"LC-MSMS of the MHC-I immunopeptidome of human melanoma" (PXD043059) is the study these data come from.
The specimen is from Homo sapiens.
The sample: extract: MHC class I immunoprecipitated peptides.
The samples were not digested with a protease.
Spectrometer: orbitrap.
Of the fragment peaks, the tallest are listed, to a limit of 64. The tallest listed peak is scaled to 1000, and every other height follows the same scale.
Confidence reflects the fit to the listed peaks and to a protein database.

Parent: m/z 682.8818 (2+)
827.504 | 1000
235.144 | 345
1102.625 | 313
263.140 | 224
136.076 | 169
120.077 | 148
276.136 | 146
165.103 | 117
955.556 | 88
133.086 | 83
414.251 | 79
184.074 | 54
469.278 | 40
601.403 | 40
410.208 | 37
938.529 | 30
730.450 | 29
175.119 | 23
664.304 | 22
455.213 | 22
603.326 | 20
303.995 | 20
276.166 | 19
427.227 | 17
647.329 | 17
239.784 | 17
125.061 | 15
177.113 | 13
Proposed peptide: YVFQPELLVTR - 0.99
Elemental formula: C65H101N15O17
Monoisotopic mass: 1363.7500 Da
Precursor error: -0.7 ppm
Intensity explained: 82%
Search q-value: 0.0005
Protein: Post-GPI attachment to proteins factor 6 (PGAP6, Q9HCN3)
Protein positions: 177-187
Taxon: Homo sapiens
Peak assignments:
ion	m/z
Imm-Y	136.076
y1	175.119
a2	235.144
b2	263.140
int(FQ)	276.136
y2	276.166
b3	410.208
y7^2	414.251
y8-H2O^2	469.278
y5	601.403
y6	730.450
y7	827.504
y8-NH3	938.529
y8	955.556
y9	1102.625